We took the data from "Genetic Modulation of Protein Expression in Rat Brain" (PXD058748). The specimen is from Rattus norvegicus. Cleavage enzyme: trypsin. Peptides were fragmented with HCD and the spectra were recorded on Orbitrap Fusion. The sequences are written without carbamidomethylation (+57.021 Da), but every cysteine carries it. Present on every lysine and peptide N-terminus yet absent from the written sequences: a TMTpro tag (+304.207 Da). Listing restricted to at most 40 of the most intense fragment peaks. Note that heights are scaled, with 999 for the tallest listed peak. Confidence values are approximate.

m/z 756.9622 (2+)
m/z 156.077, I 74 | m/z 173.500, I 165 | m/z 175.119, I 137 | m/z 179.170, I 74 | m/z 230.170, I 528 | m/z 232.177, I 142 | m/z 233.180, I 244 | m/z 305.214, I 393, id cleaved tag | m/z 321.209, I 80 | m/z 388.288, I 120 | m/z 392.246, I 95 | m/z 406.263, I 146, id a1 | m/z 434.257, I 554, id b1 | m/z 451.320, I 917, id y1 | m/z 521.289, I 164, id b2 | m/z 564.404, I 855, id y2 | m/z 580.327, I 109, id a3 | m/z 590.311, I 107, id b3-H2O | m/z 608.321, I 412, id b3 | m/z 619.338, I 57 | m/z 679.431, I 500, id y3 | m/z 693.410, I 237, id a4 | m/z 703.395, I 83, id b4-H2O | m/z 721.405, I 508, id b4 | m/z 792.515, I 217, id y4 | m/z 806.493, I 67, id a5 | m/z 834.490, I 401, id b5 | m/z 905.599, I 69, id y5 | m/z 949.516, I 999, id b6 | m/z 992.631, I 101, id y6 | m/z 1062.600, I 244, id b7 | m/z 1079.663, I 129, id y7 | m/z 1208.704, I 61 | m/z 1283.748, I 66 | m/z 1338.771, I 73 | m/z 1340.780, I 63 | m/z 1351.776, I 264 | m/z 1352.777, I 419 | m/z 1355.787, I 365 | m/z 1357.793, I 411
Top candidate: ESSLIDLK
Confidence: secure
Modifications: only the fixed ones
Bond coverage: 7 of 7
Precursor neutral mass: 1511.910 Da
Stretches of unproven order: none